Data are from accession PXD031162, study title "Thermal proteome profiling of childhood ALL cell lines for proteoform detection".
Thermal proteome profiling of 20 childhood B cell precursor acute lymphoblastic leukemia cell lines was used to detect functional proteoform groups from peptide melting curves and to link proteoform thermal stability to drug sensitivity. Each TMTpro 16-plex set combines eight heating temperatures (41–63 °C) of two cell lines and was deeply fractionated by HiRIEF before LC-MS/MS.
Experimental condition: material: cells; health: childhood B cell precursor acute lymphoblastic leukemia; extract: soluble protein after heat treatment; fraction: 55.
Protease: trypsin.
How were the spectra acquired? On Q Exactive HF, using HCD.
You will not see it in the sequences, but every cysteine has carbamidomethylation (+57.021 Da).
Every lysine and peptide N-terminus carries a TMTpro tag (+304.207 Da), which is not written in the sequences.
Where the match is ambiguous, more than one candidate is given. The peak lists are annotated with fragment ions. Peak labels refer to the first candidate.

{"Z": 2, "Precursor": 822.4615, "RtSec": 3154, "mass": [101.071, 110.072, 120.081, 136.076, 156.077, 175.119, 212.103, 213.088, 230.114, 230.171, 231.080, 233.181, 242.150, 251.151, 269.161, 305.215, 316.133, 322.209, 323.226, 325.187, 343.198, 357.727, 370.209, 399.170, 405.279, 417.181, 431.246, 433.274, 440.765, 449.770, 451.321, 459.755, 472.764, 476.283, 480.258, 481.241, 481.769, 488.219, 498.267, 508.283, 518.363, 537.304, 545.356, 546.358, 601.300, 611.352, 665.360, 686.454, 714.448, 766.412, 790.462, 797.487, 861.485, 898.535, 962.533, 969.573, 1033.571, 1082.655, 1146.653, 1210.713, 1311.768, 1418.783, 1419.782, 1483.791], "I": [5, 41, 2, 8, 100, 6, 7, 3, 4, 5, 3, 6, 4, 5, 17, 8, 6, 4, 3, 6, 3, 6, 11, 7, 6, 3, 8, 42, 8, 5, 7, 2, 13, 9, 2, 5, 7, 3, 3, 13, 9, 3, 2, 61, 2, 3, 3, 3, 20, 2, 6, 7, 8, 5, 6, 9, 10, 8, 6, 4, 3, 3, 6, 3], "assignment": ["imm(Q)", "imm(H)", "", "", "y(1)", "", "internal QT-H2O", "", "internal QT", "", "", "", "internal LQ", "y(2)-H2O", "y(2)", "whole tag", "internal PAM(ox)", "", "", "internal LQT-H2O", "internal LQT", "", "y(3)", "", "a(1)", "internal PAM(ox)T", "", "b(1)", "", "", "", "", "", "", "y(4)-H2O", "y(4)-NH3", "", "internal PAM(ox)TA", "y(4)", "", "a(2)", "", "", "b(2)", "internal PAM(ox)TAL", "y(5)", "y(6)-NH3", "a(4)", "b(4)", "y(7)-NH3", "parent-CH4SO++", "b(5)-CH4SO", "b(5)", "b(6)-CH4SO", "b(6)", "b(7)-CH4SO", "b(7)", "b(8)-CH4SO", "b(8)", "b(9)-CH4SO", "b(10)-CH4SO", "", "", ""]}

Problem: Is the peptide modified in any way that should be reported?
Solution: Yes - oxidation on M5.

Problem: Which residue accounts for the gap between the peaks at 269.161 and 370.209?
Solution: The spacing of 101.048 matches threonine (T), whose residue mass is 101.048.

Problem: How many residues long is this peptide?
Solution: 12 residues in total.

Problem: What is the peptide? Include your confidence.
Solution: QLPAM(ox)TALQTLH 0.99

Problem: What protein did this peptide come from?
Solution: Protein flightless-1 homolog (FLII, Q13045), residues 193 to 204.